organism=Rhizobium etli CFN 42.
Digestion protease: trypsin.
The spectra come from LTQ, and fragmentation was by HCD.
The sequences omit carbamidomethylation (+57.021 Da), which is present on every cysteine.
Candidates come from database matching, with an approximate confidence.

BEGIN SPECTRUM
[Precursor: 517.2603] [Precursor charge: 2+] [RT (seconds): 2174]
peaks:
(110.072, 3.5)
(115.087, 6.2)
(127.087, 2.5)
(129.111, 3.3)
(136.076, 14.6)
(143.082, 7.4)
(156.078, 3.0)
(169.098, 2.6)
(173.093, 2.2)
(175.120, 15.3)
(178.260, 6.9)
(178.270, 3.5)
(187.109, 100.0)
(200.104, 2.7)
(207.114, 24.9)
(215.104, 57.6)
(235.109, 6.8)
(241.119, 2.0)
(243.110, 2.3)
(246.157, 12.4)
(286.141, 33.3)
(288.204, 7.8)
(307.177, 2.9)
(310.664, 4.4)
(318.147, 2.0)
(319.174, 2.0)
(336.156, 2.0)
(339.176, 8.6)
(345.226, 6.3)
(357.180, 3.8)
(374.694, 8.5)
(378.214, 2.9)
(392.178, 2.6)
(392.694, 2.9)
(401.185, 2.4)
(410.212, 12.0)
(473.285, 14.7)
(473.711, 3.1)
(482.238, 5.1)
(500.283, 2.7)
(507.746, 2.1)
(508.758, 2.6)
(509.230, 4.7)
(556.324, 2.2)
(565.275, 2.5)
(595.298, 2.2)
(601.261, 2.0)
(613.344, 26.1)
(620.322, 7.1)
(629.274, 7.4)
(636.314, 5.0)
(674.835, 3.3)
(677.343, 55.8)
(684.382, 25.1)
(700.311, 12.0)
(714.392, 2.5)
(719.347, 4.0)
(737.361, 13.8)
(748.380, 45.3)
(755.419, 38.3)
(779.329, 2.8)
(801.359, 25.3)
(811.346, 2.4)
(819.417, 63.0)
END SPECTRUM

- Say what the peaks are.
  175.120: y1 | 246.157: y2 | 345.226: y3 | 473.285: y4 | 620.322: y5 | 310.664: y5(2+) | 677.343: y6 | 339.176: y6(2+) | 748.380: y7 | 374.694: y7(2+) | 819.417: y8 | 410.212: y8(2+) | 215.104: b2 | 286.141: b3 | 357.180: b4 | 556.324: y5-CH4SO | 613.344: y6-CH4SO | 307.177: y6-CH4SO(2+) | 684.382: y7-CH4SO | 755.419: y8-CH4SO | 378.214: y8-CH4SO(2+) | 187.109: a2 | 115.087: internal AA-CO | 143.082: internal AA | 200.104: internal AAG

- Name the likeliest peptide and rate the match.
  DVAAGM[Oxidation]QVAR, 0.99

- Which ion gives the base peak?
  The identity of the m/z 187.109 peak is a2: the first 2 residues (DV), charge 1+, minus CO.

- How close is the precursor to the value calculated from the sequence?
  The error is +3.7 ppm relative to the theoretical m/z of 517.2584.

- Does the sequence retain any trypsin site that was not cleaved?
  No.

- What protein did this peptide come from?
  Succinate-semialdehyde dehydrogenase protein (gabDc, Q2K175), residues 375 to 384.